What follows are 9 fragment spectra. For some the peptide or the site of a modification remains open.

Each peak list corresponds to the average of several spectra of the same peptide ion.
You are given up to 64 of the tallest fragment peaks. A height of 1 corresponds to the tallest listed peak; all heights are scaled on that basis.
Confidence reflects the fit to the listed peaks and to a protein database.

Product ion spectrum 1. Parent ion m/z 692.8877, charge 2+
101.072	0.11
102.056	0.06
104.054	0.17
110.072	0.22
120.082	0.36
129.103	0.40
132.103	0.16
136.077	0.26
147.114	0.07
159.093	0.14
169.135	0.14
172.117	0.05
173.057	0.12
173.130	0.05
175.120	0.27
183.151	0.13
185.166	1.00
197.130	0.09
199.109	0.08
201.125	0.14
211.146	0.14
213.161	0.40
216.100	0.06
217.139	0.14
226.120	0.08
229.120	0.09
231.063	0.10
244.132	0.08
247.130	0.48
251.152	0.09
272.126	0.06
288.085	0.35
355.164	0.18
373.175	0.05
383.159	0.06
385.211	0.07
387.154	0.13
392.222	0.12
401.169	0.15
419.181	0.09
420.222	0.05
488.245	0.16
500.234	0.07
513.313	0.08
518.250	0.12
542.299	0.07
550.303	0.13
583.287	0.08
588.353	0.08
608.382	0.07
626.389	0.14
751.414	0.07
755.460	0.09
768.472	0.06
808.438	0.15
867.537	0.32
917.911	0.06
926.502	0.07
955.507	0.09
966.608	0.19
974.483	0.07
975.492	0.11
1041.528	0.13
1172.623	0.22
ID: VLGDKIQLVGDDL (very strong)
Mods: none
Source protein: Enolase (eno, P0A6P9)
Annotation:
m/z 101.072: Q immonium
m/z 132.103: y1
m/z 185.166: a2
m/z 213.161: b2
m/z 229.120: y2-H2O
m/z 247.130: y2
m/z 272.126: int VGD
m/z 288.085: int GDD
m/z 385.211: b4
m/z 387.154: int VGDD
m/z 401.169: y4-H2O
m/z 419.181: y4
m/z 500.234: y5-H2O
m/z 518.250: y5
m/z 608.382: b6-H2O
m/z 626.389: b6
m/z 867.537: b8
m/z 966.608: b9
m/z 1172.623: y11

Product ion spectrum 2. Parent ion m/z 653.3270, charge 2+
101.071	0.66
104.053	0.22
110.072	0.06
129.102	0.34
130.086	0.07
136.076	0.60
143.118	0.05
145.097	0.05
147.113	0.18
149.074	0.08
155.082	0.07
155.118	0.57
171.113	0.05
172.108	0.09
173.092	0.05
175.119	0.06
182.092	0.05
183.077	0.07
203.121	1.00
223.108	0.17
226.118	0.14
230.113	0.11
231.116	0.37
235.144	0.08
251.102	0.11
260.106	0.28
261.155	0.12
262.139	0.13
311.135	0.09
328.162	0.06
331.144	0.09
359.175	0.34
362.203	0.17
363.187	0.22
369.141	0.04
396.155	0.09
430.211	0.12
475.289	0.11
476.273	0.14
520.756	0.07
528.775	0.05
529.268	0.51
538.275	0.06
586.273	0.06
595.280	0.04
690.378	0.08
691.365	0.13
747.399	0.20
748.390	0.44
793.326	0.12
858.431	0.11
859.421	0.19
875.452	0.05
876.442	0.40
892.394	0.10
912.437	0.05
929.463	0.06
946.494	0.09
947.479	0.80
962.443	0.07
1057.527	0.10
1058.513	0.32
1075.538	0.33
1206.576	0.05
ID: VMQAQGSQLTN(deam)K (very strong)
Mods: deamidation on N11
Source protein: Serine hydroxymethyltransferase (glyA, P0A825)
Annotation:
m/z 101.071: Q immonium
m/z 104.053: M immonium
m/z 129.102: y1-H2O
m/z 130.086: y1-NH3
m/z 147.113: y1
m/z 203.121: a2
m/z 231.116: b2
m/z 260.106: int MQ
m/z 262.139: y2
m/z 328.162: int QAQ
m/z 331.144: int MQA
m/z 359.175: b3
m/z 363.187: y3
m/z 430.211: b4
m/z 476.273: y4
m/z 529.268: y10-H2O 2+
m/z 538.275: y10 2+
m/z 595.280: y11-NH3 2+
m/z 691.365: y6
m/z 748.390: y7
m/z 858.431: y8-H2O
m/z 859.421: y8-NH3
m/z 876.442: y8
m/z 929.463: y9-H2O
m/z 947.479: y9
m/z 1057.527: y10-H2O
m/z 1058.513: y10-NH3
m/z 1075.538: y10
m/z 1206.576: y11

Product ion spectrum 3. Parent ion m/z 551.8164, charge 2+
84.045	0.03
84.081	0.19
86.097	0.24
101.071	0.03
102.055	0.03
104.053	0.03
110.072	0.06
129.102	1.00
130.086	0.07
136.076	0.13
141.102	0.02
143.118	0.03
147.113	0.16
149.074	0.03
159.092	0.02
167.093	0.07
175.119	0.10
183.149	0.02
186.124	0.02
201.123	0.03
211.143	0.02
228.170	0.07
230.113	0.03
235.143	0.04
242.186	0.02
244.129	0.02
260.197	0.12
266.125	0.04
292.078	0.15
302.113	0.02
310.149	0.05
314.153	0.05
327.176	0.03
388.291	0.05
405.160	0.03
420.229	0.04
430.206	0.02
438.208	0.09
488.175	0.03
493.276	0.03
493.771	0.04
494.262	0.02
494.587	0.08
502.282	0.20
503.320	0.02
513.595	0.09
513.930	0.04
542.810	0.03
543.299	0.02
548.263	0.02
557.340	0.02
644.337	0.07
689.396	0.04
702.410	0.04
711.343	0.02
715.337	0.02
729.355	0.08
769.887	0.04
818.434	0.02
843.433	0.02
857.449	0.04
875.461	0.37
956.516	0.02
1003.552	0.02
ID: VKGEWDKIK (very strong)
Mods: none
Source protein: Acid stress chaperone HdeA (hdeA, P0AES9)
Annotation:
m/z 84.045: E-H2O immonium
m/z 84.081: K-NH3 immonium
m/z 86.097: L/I immonium
m/z 102.055: E immonium
m/z 129.102: y1-H2O
m/z 130.086: y1-NH3
m/z 147.113: y1
m/z 159.092: W immonium
m/z 211.143: b2-NH3
m/z 228.170: b2
m/z 242.186: y2-H2O
m/z 260.197: y2
m/z 388.291: y3
m/z 430.206: int WDK
m/z 488.175: int GEWD
m/z 493.276: y8-H2O 2+
m/z 493.771: y8-NH3 2+
m/z 502.282: y8 2+
m/z 503.320: y4
m/z 542.810: parent-H2O 2+
m/z 543.299: parent-NH3 2+
m/z 689.396: y5
m/z 715.337: b6
m/z 818.434: y6
m/z 843.433: b7
m/z 857.449: y7-H2O
m/z 875.461: y7
m/z 956.516: b8
m/z 1003.552: y8

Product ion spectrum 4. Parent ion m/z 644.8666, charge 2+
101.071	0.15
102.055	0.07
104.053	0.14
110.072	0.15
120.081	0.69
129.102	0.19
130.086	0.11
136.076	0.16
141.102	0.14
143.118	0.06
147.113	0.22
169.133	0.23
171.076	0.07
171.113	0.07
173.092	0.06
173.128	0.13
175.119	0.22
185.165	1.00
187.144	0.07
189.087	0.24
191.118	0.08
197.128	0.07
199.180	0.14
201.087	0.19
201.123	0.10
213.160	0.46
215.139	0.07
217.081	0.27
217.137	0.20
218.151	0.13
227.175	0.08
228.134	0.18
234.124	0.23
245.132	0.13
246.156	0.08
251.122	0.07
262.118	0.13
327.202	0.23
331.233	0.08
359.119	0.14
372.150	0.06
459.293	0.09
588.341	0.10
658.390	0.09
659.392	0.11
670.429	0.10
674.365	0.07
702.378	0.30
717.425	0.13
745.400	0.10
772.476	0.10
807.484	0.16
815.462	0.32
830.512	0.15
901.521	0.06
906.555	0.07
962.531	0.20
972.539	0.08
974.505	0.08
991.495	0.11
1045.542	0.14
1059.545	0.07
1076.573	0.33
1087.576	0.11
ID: VLNFLNEQLAK (very strong)
Mods: none
Annotation:
m/z 101.071: Q immonium
m/z 102.055: E immonium
m/z 120.081: F immonium
m/z 129.102: y1-H2O
m/z 130.086: y1-NH3
m/z 147.113: y1
m/z 185.165: a2
m/z 201.123: y2-NH3
m/z 213.160: b2
m/z 218.151: y2
m/z 228.134: int LN
m/z 234.124: int NF-CO
m/z 262.118: int NF
m/z 327.202: b3
m/z 331.233: y3
m/z 372.150: int NEQ
m/z 459.293: y4
m/z 588.341: y5
m/z 702.378: y6
m/z 815.462: y7
m/z 962.531: y8
m/z 1059.545: y9-NH3
m/z 1076.573: y9

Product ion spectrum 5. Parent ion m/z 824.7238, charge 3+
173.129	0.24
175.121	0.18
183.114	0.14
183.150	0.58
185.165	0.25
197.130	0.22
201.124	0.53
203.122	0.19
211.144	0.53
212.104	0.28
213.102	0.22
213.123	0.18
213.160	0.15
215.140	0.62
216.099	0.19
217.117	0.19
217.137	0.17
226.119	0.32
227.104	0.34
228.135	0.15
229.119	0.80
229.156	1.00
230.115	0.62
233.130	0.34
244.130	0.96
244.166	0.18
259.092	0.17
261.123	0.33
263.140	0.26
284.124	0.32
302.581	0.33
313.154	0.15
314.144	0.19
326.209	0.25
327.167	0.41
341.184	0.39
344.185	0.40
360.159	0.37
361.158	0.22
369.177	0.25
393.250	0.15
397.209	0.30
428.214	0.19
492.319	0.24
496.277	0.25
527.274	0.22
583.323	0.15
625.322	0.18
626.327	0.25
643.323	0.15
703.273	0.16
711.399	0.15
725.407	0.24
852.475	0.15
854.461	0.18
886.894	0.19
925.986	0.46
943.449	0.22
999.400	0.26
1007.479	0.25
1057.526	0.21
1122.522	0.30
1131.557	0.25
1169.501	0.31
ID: VEMVQIVRPEDSMAALEEMTGH (strong)
Mods: none
Source protein: Serine--tRNA ligase (serS, P0A8L1)
Annotation:
m/z 201.124: a2
m/z 213.102: y2
m/z 229.119: b2
m/z 314.144: y3
m/z 360.159: b3
m/z 703.273: y6
m/z 886.894: y16 2+
m/z 943.449: y17 2+
m/z 1007.479: y18 2+
m/z 1122.522: y20 2+

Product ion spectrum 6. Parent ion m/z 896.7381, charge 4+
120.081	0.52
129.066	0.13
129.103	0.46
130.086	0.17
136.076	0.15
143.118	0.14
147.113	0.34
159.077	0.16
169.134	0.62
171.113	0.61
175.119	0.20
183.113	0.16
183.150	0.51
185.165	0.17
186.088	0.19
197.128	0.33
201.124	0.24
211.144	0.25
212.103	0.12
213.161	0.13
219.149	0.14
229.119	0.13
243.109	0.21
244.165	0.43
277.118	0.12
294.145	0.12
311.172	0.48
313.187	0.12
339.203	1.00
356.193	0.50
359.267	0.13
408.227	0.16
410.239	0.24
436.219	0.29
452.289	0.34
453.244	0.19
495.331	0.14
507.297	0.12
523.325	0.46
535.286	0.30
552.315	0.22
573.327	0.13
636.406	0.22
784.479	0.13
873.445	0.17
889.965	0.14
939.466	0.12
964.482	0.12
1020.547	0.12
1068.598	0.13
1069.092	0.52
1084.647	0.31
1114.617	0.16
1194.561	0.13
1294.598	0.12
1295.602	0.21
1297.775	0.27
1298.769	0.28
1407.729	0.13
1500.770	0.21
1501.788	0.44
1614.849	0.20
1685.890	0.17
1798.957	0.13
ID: VTHQM(ox)LFNTDQVIEVFVIGVGGVGGALLEQLKR (weak)
Annotation:
m/z 120.081: F immonium
m/z 175.119: y1
m/z 183.113: b2-H2O
m/z 201.124: b2
m/z 873.445: b7
m/z 1084.647: y10
m/z 1297.775: y13
m/z 1298.769: y13 M+1

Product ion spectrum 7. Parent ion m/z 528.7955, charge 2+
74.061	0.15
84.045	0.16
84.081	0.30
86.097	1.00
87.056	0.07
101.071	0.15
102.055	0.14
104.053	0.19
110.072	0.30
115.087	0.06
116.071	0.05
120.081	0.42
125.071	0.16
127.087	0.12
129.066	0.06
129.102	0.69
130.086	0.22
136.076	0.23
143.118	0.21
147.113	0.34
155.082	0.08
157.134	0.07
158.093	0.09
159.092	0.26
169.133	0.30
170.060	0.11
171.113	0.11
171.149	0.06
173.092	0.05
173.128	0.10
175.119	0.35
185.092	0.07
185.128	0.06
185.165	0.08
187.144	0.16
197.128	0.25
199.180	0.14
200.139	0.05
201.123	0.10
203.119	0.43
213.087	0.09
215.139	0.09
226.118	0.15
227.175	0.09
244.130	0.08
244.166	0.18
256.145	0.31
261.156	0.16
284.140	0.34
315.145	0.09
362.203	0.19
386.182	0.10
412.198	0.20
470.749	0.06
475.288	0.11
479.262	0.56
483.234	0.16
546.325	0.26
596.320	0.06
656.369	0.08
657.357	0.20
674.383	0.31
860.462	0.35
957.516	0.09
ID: VPWQALTNK (very strong)
Mods: none
Source protein: Glutathione hydrolase proenzyme (ggt, P18956)
Annotation:
m/z 74.061: T immonium
m/z 84.045: Q-NH3 immonium
m/z 84.081: K-NH3 immonium
m/z 86.097: L/I immonium
m/z 87.056: N immonium
m/z 101.071: Q immonium
m/z 129.102: y1-H2O
m/z 130.086: y1-NH3
m/z 147.113: y1
m/z 159.092: W immonium
m/z 169.133: a2
m/z 197.128: b2
m/z 244.130: y2-NH3
m/z 261.156: y2
m/z 362.203: y3
m/z 386.182: int WQA
m/z 412.198: int PWQ
m/z 470.749: y8-NH3 2+
m/z 475.288: y4
m/z 479.262: y8 2+
m/z 483.234: int PWQA
m/z 546.325: y5
m/z 596.320: int PWQAL
m/z 656.369: y6-H2O
m/z 657.357: y6-NH3
m/z 674.383: y6
m/z 860.462: y7
m/z 957.516: y8

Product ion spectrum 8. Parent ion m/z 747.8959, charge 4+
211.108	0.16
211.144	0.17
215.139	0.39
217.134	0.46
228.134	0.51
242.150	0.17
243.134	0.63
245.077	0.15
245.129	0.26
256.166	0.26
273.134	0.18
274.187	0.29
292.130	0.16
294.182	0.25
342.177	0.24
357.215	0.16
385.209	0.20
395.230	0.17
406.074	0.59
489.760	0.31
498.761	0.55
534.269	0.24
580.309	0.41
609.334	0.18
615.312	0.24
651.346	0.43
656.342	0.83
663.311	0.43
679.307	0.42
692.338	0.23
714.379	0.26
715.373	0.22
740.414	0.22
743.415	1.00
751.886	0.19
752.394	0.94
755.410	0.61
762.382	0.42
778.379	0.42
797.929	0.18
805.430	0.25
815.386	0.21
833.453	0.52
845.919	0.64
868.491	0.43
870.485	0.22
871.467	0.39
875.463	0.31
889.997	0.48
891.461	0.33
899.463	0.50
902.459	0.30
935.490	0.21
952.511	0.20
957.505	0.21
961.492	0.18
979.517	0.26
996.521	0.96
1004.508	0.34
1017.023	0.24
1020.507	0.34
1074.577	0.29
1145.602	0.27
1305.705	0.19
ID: VQNWTDALFSLTVHAPVLPFTAGQFTK (strong)
Mods: none
Source protein: Flavodoxin/ferredoxin--NADP reductase (fpr, P28861)
Annotation:
m/z 211.108: b2-NH3
m/z 228.134: b2
m/z 342.177: b3
m/z 395.230: y3
m/z 489.760: y9-H2O 2+
m/z 498.761: y9 2+
m/z 580.309: y5
m/z 651.346: y6
m/z 752.394: y7
m/z 899.463: y8
m/z 996.521: y9

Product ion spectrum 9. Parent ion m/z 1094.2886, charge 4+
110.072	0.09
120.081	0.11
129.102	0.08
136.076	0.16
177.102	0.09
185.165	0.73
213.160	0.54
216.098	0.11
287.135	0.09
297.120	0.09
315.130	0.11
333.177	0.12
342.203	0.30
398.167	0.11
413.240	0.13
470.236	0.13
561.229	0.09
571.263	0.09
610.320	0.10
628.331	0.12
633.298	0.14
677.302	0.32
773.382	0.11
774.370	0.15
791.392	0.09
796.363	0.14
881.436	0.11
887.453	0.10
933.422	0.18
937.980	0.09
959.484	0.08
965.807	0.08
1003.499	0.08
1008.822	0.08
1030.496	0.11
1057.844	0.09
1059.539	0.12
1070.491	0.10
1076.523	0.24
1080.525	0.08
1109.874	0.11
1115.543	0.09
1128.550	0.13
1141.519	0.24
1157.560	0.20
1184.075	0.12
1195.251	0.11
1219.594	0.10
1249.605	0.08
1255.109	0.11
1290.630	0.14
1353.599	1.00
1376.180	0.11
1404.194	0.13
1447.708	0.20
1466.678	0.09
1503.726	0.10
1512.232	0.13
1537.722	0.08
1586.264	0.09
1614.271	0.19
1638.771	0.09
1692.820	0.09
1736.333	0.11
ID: VIEANTYLSGVGFESGGLAAAHAVHNGLTAIPDAHHYYHGEK (very strong)
Mods: none
Source protein: Glycerol dehydrogenase (gldA, P0A9S5)
Annotation:
m/z 110.072: H immonium
m/z 120.081: F immonium
m/z 129.102: y1-H2O
m/z 136.076: Y immonium
m/z 185.165: a2
m/z 213.160: b2
m/z 216.098: int NT
m/z 287.135: int ANT
m/z 297.120: int EAN-H2O
m/z 315.130: int EAN
m/z 333.177: y3
m/z 342.203: b3
m/z 413.240: b4
m/z 470.236: y4
m/z 571.263: y9 2+
m/z 610.320: b6-H2O
m/z 628.331: b6
m/z 633.298: y5
m/z 677.302: y11 2+
m/z 773.382: b7-H2O
m/z 774.370: b7-NH3
m/z 791.392: b7
m/z 796.363: y6
m/z 887.453: b8-NH3
m/z 933.422: y7
m/z 1030.496: y18 2+
m/z 1076.523: y31 3+
m/z 1115.543: y20 2+
m/z 1128.550: y33 3+
m/z 1141.519: y9
m/z 1157.560: y34 3+
m/z 1184.075: y21 2+
m/z 1195.251: y35 3+
m/z 1219.594: y22 2+
m/z 1249.605: y36 3+
m/z 1255.109: y23 2+
m/z 1290.630: y24 2+
m/z 1353.599: y11
m/z 1404.194: y27 2+
m/z 1447.708: y28 2+
m/z 1466.678: y12
m/z 1503.726: y29-NH3 2+
m/z 1512.232: y29 2+
m/z 1537.722: y13
m/z 1614.271: y31 2+
m/z 1638.771: y14

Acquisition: Source organism: Escherichia coli. Fragmentation = HCD.